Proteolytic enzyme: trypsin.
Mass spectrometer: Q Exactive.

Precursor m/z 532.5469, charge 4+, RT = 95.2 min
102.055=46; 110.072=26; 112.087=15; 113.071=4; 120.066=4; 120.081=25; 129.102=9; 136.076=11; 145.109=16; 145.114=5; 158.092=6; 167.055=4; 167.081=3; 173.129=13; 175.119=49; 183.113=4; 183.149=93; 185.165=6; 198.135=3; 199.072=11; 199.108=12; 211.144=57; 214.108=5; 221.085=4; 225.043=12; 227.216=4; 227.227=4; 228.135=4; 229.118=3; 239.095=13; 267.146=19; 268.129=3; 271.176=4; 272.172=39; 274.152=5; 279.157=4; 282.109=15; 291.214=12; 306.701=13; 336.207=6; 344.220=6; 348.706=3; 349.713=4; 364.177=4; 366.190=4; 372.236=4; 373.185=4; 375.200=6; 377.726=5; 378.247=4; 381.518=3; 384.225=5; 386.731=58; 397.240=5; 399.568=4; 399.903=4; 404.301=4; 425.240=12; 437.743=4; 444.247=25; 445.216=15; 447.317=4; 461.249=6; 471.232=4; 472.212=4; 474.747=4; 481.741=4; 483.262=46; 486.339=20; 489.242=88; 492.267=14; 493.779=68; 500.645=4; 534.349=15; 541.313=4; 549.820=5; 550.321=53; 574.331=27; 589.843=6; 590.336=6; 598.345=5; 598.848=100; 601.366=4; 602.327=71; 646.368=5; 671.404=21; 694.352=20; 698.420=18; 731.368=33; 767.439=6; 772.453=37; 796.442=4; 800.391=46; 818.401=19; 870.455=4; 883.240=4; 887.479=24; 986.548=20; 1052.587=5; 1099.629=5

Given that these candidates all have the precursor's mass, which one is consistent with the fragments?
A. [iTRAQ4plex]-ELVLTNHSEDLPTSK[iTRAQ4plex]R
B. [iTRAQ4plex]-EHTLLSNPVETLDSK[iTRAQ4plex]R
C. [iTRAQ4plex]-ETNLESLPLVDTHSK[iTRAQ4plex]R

Candidate C.

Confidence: confident
Annotated peaks:
y(9) 2+	598.848
int(LP-CO)	183.149
b(3)	489.242
b(4)	602.327
y(7) 2+	493.779
y(5) 2+	386.731
int(LP)	211.144
y(8) 2+	550.321
y(1)	175.119
imm. E	102.055
b(6)-H2O	800.391
y(5)	772.453
b(5)	731.368
a(4)	574.331
imm. H	110.072
y(6) 2+	444.247
y(6)	887.479
y(4)	671.404
y(7)	986.548
b(6)	818.401
whole tag	145.109
y(3)	534.349
imm. R-NH3	112.087
int(PLVD)	425.240
a(3)	461.249
b(2)	375.200
y(9)-H2O 2+	589.843
y(1)-NH3	158.092
y(9)-NH3 2+	590.336
y(4) 2+	336.207
b(1)	274.152
y(8)	1099.629
int(THSK[iTRAQ4plex])	598.345
y(5)-H2O 2+	377.726
y(2)	447.317
y(6)-NH3	870.455
y(8)-H2O 2+	541.313
b(3)-H2O	471.232
int(NL)	228.135
b(3)-NH3	472.212
y(9) 3+ isotope	399.903
y(9) 3+	399.568